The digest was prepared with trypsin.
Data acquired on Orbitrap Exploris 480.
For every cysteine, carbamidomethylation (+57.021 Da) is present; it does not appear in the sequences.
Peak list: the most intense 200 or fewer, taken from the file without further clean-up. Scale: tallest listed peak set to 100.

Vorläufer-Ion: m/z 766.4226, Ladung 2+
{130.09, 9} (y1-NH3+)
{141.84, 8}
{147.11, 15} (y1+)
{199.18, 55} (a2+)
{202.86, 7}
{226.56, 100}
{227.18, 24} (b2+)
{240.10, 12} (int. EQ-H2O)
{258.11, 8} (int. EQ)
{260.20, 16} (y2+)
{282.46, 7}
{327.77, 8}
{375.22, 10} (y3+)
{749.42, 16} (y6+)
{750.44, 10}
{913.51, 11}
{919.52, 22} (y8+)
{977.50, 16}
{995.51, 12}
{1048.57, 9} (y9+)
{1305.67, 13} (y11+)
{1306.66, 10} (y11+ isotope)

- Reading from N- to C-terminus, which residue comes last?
  K, lysine.

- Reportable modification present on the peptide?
  Modifications to report: none.

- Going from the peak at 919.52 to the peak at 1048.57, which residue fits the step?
  Here the gap is 129.05, a match for glutamate (E) with its residue mass of 129.04.

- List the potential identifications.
  1. LIEQEGINFIDLK 99%

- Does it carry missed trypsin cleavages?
  None were missed.

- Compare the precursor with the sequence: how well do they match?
  With a calculated m/z of 766.4220, the error comes to +0.8 ppm.